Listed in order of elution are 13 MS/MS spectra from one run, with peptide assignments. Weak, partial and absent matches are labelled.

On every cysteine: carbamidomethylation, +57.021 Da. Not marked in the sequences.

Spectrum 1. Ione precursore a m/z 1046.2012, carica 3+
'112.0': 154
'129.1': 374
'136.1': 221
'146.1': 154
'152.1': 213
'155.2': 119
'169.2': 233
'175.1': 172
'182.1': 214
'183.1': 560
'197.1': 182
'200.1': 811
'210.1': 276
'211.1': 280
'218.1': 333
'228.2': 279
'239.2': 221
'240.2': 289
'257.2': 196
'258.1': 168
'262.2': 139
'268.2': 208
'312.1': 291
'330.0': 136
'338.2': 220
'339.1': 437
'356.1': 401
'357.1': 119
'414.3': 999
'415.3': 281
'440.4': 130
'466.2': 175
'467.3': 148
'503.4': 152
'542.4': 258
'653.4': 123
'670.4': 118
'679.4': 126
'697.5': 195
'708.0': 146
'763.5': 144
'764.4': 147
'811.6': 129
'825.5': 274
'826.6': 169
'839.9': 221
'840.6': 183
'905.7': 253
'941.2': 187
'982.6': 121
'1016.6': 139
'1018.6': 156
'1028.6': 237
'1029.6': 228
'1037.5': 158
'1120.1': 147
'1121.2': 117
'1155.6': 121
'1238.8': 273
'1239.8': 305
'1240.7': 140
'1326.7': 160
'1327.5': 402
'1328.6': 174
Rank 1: QVQQPVMDRYQQHGMAPLTQEQKPVAK isolated at M+1
P(correct): 0.90
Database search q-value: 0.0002 | Neutral mass: 3135.582 Da (M+1 peak)
Annotation:
| m/z | ion |
|---|---|
| 129.1 | y1-H2O+ |
| 136.1 | immonium Y |
| 200.1 | a2+ or y2-H2O+ |
| 210.1 | b2-H2O+ |
| 211.1 | b2-NH3+ |
| 218.1 | y2+ |
| 228.2 | b2+ |
| 338.2 | b3-H2O+ |
| 339.1 | b3-NH3+ |
| 356.1 | b3+ |
| 357.1 | b3+ M+1 |
| 414.3 | y4+ |
| 415.3 | y4+ M+1 |
| 466.2 | b4-H2O+ |
| 542.4 | y5+ |
| 653.4 | y6-NH3+ |
| 670.4 | y6+ |
| 1018.6 | y18-H2O++ |
| 1028.6 | y9+ |
| 1238.8 | y11+ |
| 1326.7 | y23++ |

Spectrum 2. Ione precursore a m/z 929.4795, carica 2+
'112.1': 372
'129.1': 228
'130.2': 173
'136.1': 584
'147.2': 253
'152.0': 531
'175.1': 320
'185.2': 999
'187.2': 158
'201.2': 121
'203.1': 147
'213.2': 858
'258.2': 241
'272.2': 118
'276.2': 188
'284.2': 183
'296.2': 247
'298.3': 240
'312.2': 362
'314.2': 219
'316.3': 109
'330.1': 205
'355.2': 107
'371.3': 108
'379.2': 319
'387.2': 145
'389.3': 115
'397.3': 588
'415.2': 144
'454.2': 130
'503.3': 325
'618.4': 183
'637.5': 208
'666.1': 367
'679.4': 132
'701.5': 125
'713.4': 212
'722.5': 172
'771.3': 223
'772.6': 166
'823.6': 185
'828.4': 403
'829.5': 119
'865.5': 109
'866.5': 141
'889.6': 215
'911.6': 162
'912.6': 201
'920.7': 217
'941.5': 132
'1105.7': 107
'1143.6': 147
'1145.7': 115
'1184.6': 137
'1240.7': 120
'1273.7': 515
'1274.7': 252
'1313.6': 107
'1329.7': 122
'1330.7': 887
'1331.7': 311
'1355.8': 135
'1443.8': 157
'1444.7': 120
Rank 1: IVTTLGPATDRDN(+0.98)NLEK
P(correct): 0.98
Mass error: -1.9 ppm | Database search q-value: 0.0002 | Neutral mass: 1856.944 Da
Annotation:
| m/z | ion |
|---|---|
| 129.1 | y1-H2O+ |
| 147.2 | y1+ |
| 185.2 | a2+ |
| 213.2 | b2+ |
| 258.2 | y2-H2O+ |
| 276.2 | y2+ |
| 296.2 | b3-H2O+ |
| 314.2 | b3+ |
| 371.3 | y3-H2O+ |
| 387.2 | a4+ |
| 389.3 | y3+ |
| 397.3 | b4-H2O+ |
| 415.2 | b4+ |
| 503.3 | y4+ |
| 618.4 | y5+ |
| 637.5 | y11++ |
| 666.1 | y12++ |
| 722.5 | y13++ |
| 823.6 | y15++ |
| 889.6 | y7+ |
| 920.7 | precursor-H2O++ |
| 941.5 | a10+ |
| 1105.7 | y9+ |
| 1240.7 | b12+ |
| 1273.7 | y11+ |
| 1274.7 | y11+ M+1 |
| 1313.6 | y12-NH3+ |
| 1330.7 | y12+ |
| 1331.7 | y12+ M+1 |
| 1355.8 | b13+ |
| 1443.8 | y13+ |
| 1444.7 | y13+ M+1 |

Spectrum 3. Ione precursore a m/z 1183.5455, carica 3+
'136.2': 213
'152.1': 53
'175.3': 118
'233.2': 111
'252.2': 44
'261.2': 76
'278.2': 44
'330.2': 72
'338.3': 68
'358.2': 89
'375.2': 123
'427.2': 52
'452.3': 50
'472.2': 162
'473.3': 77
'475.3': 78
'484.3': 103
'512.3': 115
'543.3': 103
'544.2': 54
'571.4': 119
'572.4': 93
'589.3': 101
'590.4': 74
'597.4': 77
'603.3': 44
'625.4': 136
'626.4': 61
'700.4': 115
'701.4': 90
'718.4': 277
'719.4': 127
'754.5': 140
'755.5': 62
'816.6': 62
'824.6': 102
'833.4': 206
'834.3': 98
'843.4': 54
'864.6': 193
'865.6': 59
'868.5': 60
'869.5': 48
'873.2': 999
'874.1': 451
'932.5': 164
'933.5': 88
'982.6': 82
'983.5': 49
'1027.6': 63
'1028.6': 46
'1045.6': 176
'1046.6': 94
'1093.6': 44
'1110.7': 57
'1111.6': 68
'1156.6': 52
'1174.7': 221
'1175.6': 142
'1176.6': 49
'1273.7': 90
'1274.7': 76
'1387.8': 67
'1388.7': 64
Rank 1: LFNHLENNQSQSN(+0.98)GGYPPYNVELVDENHYR
P(correct): 0.30
Lower-ranked matches: LFNHLENNQSQSNGGYPPYN(+0.98)VELVDENHYR (confidence 0.20); LFNHLENNQSQSNGGYPPYNVELVDENHYR isolated at M+1 (confidence 0.10)
Neutral mass: 3547.615 Da
Annotation (top candidate):
| m/z | ion |
|---|---|
| 136.2 | immonium Y |
| 175.3 | y1+ |
| 233.2 | a2+ |
| 261.2 | b2+ |
| 338.3 | y2+ |
| 358.2 | b3-NH3+ |
| 375.2 | b3+ |
| 475.3 | y3+ |
| 484.3 | a4+ |
| 512.3 | b4+ |
| 571.4 | y4-H2O+ |
| 589.3 | y4+ |
| 597.4 | a5+ |
| 625.4 | b5+ |
| 626.4 | b5+ M+1 |
| 700.4 | y5-H2O+ |
| 718.4 | y5+ |
| 719.4 | y5+ M+1 |
| 754.5 | b6+ |
| 755.5 | b6+ M+1 |
| 824.6 | y13++ |
| 833.4 | y6+ |
| 834.3 | y6+ M+1 |
| 868.5 | b7+ |
| 873.2 | y14++ |
| 932.5 | y7+ |
| 933.5 | y7+ M+1 |
| 982.6 | b8+ |
| 983.5 | b8+ M+1 |
| 1027.6 | y8-H2O+ |
| 1045.6 | y8+ |
| 1046.6 | y8+ M+1 |
| 1093.6 | b9-NH3+ |
| 1110.7 | b9+ |
| 1156.6 | y9-H2O+ |
| 1174.7 | y9+ |
| 1175.6 | y9+ M+1 |
| 1273.7 | y10+ |
| 1274.7 | y10+ M+1 |
| 1387.8 | y11+ |
| 1388.7 | y11+ M+1 |

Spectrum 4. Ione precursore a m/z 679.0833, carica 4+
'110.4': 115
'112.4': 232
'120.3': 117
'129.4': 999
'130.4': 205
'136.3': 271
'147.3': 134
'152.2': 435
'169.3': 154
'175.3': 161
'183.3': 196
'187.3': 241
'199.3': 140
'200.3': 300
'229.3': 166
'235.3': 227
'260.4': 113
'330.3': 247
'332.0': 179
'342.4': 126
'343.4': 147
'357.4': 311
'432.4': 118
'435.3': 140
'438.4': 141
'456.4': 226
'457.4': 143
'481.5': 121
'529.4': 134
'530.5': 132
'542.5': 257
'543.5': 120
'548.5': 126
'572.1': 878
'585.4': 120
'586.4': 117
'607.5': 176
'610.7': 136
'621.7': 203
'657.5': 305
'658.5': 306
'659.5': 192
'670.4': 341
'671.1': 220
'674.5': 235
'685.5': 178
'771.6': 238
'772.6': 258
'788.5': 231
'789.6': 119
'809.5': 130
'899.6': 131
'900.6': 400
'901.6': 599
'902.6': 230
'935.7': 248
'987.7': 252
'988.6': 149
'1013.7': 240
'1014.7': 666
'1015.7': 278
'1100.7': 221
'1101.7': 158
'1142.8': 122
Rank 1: AQAAHQMATCAMNNILAQMN(+0.98)GKPLK
P(correct): 0.85
Mass error: +2.7 ppm | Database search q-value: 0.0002 | Neutral mass: 2712.304 Da
Annotation:
| m/z | ion |
|---|---|
| 147.3 | y1+ |
| 200.3 | b2+ |
| 260.4 | y2+ |
| 342.4 | b4+ |
| 357.4 | y3+ |
| 542.5 | y5+ |
| 543.5 | y5+ M+1 |
| 607.5 | b6+ |
| 657.5 | y6+ |
| 771.6 | y7-NH3+ |
| 788.5 | y7+ |
| 789.6 | y7+ M+1 |
| 809.5 | b8+ |
| 899.6 | b17++ or y8-NH3+ |
| 987.7 | y9+ |
| 1100.7 | y10+ |
| 1101.7 | y10+ M+1 |

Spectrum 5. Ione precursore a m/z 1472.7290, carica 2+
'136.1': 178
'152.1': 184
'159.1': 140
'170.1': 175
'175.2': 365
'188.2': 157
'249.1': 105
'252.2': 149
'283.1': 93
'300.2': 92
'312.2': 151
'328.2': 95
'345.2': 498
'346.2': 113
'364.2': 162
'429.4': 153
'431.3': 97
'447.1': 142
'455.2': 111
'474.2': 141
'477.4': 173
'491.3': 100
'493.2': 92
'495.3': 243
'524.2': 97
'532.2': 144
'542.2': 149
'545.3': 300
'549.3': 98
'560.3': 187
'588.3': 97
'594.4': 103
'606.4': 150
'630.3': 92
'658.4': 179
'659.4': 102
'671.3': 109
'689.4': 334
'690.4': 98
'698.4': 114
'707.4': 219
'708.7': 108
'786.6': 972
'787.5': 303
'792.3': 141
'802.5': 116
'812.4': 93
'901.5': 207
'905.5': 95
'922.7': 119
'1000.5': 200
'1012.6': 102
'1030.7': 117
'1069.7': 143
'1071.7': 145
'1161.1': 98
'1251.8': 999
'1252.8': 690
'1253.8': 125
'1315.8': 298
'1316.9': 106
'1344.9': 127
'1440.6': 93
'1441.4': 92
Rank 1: ITESEFLWQHNQDPM(+15.99)AVDKLAEGIR isolated at M+1
P(correct): 0.95
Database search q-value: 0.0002 | Neutral mass: 2943.443 Da (M+1 peak)
Annotation:
| m/z | ion |
|---|---|
| 159.1 | immonium W |
| 175.2 | y1+ |
| 328.2 | y3-NH3+ |
| 345.2 | y3+ |
| 431.3 | b4+ |
| 474.2 | y4+ |
| 532.2 | a5+ |
| 542.2 | b5-H2O+ |
| 545.3 | y5+ |
| 560.3 | b5+ |
| 658.4 | y6+ |
| 659.4 | y6+ M+1 |
| 689.4 | b6-H2O+ |
| 690.4 | b6-H2O+ M+1 |
| 707.4 | b6+ |
| 786.6 | y7+ |
| 787.5 | y7+ M+1 |
| 802.5 | b7-H2O+ |
| 901.5 | y8+ |
| 905.5 | y16++ |
| 1000.5 | y9+ |
| 1071.7 | y10+ |
| 1315.8 | y12+ |
| 1316.9 | y12+ M+1 |

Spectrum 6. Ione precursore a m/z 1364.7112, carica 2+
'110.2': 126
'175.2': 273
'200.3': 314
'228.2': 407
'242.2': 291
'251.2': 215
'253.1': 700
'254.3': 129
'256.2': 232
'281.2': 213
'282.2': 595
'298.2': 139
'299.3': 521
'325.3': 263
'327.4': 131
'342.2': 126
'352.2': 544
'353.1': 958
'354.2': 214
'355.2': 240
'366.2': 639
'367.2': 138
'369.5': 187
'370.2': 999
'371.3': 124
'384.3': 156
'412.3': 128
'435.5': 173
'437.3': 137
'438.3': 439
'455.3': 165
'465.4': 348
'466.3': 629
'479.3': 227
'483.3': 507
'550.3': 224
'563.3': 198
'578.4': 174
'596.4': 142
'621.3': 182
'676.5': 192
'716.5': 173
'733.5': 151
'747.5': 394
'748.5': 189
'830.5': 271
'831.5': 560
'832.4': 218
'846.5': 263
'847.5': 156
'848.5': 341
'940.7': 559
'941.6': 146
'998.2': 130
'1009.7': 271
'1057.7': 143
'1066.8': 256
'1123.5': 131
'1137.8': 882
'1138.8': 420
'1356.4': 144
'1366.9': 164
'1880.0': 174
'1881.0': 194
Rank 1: QVAAILHDPEASENDKYVALQFLR isolated at M+1
P(correct): 0.99
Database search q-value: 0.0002 | Neutral mass: 2727.408 Da (M+1 peak)
Annotation:
| m/z | ion |
|---|---|
| 110.2 | immonium H |
| 175.2 | y1+ |
| 200.3 | a2+ |
| 228.2 | b2+ |
| 281.2 | b3-H2O+ |
| 282.2 | b3-NH3+ |
| 299.3 | b3+ |
| 342.2 | a4+ |
| 352.2 | b4-H2O+ |
| 353.1 | b4-NH3+ |
| 354.2 | b4-NH3+ M+1 |
| 370.2 | b4+ |
| 371.3 | b4+ M+1 |
| 435.5 | y3+ |
| 455.3 | a5+ |
| 465.4 | b5-H2O+ |
| 466.3 | b5-NH3+ |
| 483.3 | b5+ |
| 563.3 | y4+ |
| 578.4 | b6-H2O+ |
| 596.4 | b6+ |
| 676.5 | y5+ |
| 716.5 | b7-NH3+ |
| 733.5 | b7+ |
| 747.5 | y6+ |
| 830.5 | b8-H2O+ |
| 831.5 | b8-NH3+ |
| 832.4 | b8-NH3+ M+1 |
| 846.5 | y7+ |
| 847.5 | y7+ M+1 |
| 848.5 | b8+ |
| 940.7 | y16++ |
| 998.2 | y17++ |
| 1009.7 | y8+ |
| 1057.7 | b10-NH3+ or y18-H2O++ |
| 1066.8 | y18++ |
| 1137.8 | y9+ |
| 1138.8 | y9+ M+1 |
| 1366.9 | y11+ |
| 1880.0 | y16+ |
| 1881.0 | y16+ M+1 |

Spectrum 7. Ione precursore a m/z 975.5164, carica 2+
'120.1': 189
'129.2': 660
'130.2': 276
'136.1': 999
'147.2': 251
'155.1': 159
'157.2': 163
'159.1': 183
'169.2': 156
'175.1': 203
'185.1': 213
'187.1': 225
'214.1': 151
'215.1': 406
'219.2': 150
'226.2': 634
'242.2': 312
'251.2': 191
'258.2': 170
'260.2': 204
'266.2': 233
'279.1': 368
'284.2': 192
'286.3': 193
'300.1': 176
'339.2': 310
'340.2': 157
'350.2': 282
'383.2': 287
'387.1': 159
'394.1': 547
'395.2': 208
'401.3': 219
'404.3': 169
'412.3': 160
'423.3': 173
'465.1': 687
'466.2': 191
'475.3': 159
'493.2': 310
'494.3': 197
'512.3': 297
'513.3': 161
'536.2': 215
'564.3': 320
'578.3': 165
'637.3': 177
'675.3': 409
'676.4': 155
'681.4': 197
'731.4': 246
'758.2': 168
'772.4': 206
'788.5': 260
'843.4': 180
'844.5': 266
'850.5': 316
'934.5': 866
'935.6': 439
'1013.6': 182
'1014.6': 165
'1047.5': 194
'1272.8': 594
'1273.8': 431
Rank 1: VDYDAIPKLPGVEEYIK isolated at M+1
P(correct): 0.99
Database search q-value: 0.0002 | Neutral mass: 1949.018 Da (M+1 peak)
Annotation:
| m/z | ion |
|---|---|
| 129.2 | y1-H2O+ |
| 136.1 | immonium Y |
| 147.2 | y1+ |
| 187.1 | a2+ |
| 215.1 | b2+ |
| 242.2 | y2-H2O+ |
| 260.2 | y2+ |
| 350.2 | a3+ |
| 423.3 | y3+ |
| 475.3 | b4-H2O+ |
| 493.2 | b4+ |
| 536.2 | a5+ |
| 564.3 | b5+ |
| 681.4 | y5+ |
| 934.5 | y8+ |
| 935.6 | y8+ M+1 |
| 1047.5 | y9+ |
| 1272.8 | y11+ |
| 1273.8 | y11+ M+1 |

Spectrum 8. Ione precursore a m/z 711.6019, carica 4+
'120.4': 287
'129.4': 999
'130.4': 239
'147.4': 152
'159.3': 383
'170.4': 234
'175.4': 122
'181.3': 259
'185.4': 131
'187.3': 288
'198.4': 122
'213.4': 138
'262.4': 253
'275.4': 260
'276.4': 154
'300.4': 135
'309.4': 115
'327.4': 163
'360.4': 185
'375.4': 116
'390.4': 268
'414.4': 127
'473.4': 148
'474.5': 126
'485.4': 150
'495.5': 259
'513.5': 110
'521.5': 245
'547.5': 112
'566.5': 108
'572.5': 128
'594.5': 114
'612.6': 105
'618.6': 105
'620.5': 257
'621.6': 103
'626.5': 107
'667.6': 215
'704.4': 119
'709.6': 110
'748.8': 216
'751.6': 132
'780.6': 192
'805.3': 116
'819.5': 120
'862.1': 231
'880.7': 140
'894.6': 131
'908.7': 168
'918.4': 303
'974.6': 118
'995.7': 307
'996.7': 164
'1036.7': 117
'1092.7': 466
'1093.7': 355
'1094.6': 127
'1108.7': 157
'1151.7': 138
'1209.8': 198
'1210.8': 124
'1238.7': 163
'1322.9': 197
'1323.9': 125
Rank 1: NM(+15.99)FIRPSDEELAGFKPDFIVMN(+0.98)GAK
P(correct): 0.95
Mass error: +4.0 ppm | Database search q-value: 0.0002 | Neutral mass: 2842.378 Da
Annotation:
| m/z | ion |
|---|---|
| 120.4 | immonium F |
| 129.4 | y1-H2O+ |
| 147.4 | y1+ |
| 262.4 | b2+ |
| 275.4 | y3+ |
| 390.4 | y4+ |
| 521.5 | y5+ |
| 618.6 | b10++ |
| 620.5 | y6+ |
| 621.6 | y6+ M+1 |
| 748.8 | y14++ |
| 805.3 | y15++ |
| 880.7 | y8+ |
| 995.7 | y9+ |
| 996.7 | y9+ M+1 |
| 1092.7 | y10+ |
| 1093.7 | y10+ M+1 |

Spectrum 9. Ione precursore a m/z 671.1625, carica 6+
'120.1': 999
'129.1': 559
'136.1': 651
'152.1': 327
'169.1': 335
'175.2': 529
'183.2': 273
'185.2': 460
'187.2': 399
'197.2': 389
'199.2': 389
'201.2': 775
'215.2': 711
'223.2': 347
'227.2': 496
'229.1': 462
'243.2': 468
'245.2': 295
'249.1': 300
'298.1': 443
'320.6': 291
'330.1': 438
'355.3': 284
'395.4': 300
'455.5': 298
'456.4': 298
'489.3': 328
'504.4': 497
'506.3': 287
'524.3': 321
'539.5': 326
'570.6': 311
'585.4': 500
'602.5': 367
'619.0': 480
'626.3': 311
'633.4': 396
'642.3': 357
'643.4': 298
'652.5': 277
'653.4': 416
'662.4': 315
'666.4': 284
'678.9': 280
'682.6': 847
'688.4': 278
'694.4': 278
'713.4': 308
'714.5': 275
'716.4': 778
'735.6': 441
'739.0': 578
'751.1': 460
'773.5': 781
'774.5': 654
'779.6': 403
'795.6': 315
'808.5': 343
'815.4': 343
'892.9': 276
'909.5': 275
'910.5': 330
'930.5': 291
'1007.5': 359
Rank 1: IERGEMPETLLEIMQKEQCDLLVCGHHHSFINR isolated at M+2
P(correct): 0.75
Lower-ranked matches: IERGEMPETLLEIMQKEQCDLLVCGHHHSFIN(+0.98)R isolated at M+1 (confidence 0.10)
Neutral mass: 4020.931 Da (M+2 peak)
Annotation (top candidate):
| m/z | ion |
|---|---|
| 120.1 | immonium F |
| 175.2 | y1+ |
| 215.2 | a2+ |
| 243.2 | b2+ |
| 456.4 | b4+ |
| 585.4 | b5+ |
| 688.4 | a6+ |
| 716.4 | b6+ |
| 751.1 | y18+++ |
| 773.5 | y6+ |
| 910.5 | y7+ |

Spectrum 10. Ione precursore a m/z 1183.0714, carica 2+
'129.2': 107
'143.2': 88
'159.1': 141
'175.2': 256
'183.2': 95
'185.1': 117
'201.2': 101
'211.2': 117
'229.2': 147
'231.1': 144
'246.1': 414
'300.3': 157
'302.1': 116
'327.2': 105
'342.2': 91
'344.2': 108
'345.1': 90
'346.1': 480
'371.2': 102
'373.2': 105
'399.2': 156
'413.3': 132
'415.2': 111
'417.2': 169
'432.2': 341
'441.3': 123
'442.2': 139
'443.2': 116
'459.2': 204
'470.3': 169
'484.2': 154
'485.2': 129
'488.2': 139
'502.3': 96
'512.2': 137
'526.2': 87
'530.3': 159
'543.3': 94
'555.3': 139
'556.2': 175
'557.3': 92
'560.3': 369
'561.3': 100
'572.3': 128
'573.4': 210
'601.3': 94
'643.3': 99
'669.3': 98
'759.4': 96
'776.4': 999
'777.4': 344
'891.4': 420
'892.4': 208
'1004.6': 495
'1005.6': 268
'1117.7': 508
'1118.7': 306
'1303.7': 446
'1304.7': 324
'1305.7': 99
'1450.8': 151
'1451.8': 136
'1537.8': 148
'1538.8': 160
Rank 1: AAN(+0.98)DDLLNSFWLLDSEKGEAR
P(correct): 0.95
Mass error: +2.1 ppm | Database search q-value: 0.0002 | Neutral mass: 2364.128 Da
Annotation:
| m/z | ion |
|---|---|
| 143.2 | b2+ |
| 159.1 | immonium W |
| 175.2 | y1+ |
| 229.2 | y2-NH3+ |
| 246.1 | y2+ |
| 373.2 | b4+ |
| 415.2 | y4-NH3+ |
| 432.2 | y4+ |
| 470.3 | b5-H2O+ |
| 488.2 | b5+ |
| 543.3 | y5-NH3+ |
| 560.3 | y5+ |
| 561.3 | y5+ M+1 |
| 573.4 | a6+ |
| 601.3 | b6+ |
| 759.4 | y7-NH3+ |
| 776.4 | y7+ |
| 777.4 | y7+ M+1 |
| 891.4 | y8+ |
| 892.4 | y8+ M+1 |
| 1004.6 | y9+ |
| 1005.6 | y9+ M+1 |
| 1117.7 | y10+ |
| 1118.7 | y10+ M+1 |
| 1303.7 | y11+ |
| 1304.7 | y11+ M+1 |
| 1450.8 | y12+ |
| 1451.8 | y12+ M+1 |
| 1537.8 | y13+ |
| 1538.8 | y13+ M+1 |

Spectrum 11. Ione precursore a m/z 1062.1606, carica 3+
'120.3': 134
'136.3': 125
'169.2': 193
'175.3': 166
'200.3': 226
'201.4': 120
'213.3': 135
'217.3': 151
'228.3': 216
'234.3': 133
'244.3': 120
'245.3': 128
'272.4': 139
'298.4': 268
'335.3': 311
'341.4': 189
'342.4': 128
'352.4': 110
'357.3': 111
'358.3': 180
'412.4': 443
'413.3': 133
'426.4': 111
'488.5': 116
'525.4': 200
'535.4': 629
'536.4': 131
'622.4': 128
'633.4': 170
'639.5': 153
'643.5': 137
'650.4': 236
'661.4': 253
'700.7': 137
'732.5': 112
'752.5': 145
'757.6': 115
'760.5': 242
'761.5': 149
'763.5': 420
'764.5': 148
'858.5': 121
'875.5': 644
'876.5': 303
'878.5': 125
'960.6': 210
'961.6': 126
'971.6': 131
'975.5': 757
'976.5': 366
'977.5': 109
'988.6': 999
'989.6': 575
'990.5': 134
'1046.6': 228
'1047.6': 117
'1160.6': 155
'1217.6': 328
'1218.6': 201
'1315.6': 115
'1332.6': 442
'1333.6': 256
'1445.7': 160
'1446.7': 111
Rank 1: NFFDHVDIPAENINLLN(+0.98)GNAPDIDAECR
P(correct): 0.35
Neutral mass: 3183.460 Da
Annotation:
| m/z | ion |
|---|---|
| 120.3 | immonium F |
| 175.3 | y1+ |
| 234.3 | a2+ |
| 244.3 | b2-H2O+ |
| 245.3 | b2-NH3+ |
| 335.3 | y2+ |
| 488.5 | y8++ |
| 535.4 | y4+ |
| 536.4 | y4+ M+1 |
| 633.4 | a5+ or y5-NH3+ |
| 643.5 | b11++ |
| 650.4 | y5+ |
| 661.4 | b5+ |
| 700.7 | b12++ |
| 732.5 | a6+ |
| 760.5 | b6+ |
| 761.5 | b6+ M+1 |
| 763.5 | y6+ |
| 764.5 | y6+ M+1 |
| 858.5 | b7-NH3+ |
| 875.5 | b7+ |
| 876.5 | b7+ M+1 |
| 878.5 | y7+ |
| 960.6 | a8+ |
| 971.6 | b8-NH3+ |
| 975.5 | y8+ |
| 976.5 | y8+ M+1 |
| 988.6 | b8+ |
| 989.6 | b8+ M+1 |
| 1046.6 | y9+ |
| 1047.6 | y9+ M+1 |
| 1160.6 | y10+ |
| 1217.6 | y11+ |
| 1218.6 | y11+ M+1 |
| 1315.6 | y12-NH3+ |
| 1332.6 | y12+ |
| 1333.6 | y12+ M+1 |
| 1445.7 | y13+ |
| 1446.7 | y13+ M+1 |

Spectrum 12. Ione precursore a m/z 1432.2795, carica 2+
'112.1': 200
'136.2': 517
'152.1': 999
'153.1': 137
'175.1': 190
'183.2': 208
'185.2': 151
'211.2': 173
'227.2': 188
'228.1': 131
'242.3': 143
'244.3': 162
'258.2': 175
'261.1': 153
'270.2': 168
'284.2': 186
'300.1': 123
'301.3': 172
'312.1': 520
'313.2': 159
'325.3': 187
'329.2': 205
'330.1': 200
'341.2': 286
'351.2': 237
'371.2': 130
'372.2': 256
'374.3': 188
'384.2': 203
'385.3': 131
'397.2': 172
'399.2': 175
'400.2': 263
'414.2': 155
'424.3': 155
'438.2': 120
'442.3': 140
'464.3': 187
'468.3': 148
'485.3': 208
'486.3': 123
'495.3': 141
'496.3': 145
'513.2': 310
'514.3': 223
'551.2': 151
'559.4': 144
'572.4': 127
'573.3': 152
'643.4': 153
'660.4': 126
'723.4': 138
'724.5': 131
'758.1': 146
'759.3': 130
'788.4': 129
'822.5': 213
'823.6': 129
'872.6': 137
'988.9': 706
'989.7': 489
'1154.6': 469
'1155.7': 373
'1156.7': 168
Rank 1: IAAEGALPYPPGVLCVVPGEIWGGAVLR isolated at M+2
P(correct): 0.90
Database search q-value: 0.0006 | Neutral mass: 2862.544 Da (M+2 peak)
Annotation:
| m/z | ion |
|---|---|
| 136.2 | immonium Y |
| 175.1 | y1+ |
| 185.2 | b2+ |
| 270.2 | y2-H2O+ |
| 414.2 | a5+ |
| 424.3 | b5-H2O+ |
| 442.3 | b5+ |
| 485.3 | a6+ |
| 495.3 | b6-H2O+ |
| 513.2 | b6+ |
| 572.4 | y6+ |
| 723.4 | b8+ |
| 988.9 | y19++ |
| 1154.6 | y11+ |
| 1155.7 | y11+ M+1 |

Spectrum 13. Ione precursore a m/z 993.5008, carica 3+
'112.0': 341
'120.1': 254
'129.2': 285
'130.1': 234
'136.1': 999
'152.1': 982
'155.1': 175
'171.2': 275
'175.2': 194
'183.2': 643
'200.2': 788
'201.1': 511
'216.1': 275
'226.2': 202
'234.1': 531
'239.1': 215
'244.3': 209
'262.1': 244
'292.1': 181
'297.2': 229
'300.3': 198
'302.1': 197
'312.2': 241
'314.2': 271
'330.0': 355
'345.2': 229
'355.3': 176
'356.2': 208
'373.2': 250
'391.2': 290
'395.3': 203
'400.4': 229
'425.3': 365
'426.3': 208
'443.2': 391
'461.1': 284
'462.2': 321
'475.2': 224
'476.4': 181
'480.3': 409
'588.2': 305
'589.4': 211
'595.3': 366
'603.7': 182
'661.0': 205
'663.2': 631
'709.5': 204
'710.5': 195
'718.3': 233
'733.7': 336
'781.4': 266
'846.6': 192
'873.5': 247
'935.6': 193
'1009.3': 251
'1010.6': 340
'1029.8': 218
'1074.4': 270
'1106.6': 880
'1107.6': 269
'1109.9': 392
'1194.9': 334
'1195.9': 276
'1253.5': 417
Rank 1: AQNFEAVAQYQFDFGLRPSVAYLQSK isolated at M+1
P(correct): 0.25
Lower-ranked matches: AQNFEAVAQYQFDFGLRPSVAYLQ(+0.98)SK (confidence 0.10)
Neutral mass: 2977.481 Da (M+1 peak)
Annotation (top candidate):
| m/z | ion |
|---|---|
| 120.1 | immonium F |
| 136.1 | immonium Y |
| 200.2 | b2+ |
| 216.1 | y2-H2O+ |
| 234.1 | y2+ |
| 297.2 | b3-NH3+ |
| 314.2 | b3+ |
| 345.2 | y3-NH3+ |
| 355.3 | y6++ |
| 443.2 | b4-H2O+ |
| 461.1 | b4+ |
| 475.2 | y4+ |
| 709.5 | y6+ |
| 733.7 | y13++ |
| 1074.4 | y18++ |
| 1109.9 | y19++ |
| 1194.9 | y21++ |

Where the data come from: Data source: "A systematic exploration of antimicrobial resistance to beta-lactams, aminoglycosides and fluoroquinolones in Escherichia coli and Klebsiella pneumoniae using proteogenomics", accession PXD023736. Sample source (organism): Escherichia coli. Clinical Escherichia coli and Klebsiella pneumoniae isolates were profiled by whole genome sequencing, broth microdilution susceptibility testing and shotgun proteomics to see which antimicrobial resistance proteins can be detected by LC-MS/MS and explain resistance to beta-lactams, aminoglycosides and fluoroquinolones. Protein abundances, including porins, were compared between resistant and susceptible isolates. Conditions of this sample: material: cell pellet; medium: Mueller-Hinton II broth; time: overnight culture. enzyme=trypsin. Measured on Orbitrap Fusion Lumos (HCD). Expect fragment mass errors of up to 0.5 m/z.